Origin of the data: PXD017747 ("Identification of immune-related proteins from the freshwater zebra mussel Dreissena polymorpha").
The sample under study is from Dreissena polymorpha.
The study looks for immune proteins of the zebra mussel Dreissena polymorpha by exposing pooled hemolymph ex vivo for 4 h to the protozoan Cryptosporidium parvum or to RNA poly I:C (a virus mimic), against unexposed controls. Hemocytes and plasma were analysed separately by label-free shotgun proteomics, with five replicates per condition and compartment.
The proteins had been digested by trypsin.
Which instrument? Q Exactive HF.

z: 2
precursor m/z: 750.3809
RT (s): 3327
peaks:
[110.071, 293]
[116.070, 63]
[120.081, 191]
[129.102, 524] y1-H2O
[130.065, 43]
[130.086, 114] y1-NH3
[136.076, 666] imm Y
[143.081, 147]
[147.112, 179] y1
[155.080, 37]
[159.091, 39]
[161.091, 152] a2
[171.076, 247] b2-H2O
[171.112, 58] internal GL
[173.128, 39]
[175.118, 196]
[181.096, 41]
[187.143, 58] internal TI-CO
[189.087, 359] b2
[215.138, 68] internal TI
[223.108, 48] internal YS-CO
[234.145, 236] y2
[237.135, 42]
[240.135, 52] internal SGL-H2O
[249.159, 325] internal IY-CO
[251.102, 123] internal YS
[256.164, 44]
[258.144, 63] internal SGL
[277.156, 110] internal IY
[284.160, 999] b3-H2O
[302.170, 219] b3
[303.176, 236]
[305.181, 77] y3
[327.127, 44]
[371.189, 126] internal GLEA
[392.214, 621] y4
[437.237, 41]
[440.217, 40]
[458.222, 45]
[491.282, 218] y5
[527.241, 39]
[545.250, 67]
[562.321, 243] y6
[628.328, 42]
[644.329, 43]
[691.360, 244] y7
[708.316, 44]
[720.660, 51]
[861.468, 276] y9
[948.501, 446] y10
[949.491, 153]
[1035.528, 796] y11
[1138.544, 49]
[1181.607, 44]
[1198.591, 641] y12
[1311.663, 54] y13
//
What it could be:
1) STIYSSGLEAVSASK, very high
Modified residues: none
Formula: C64H106N16O25
Error: -2.8 ppm
Share of listed intensity explained: 80%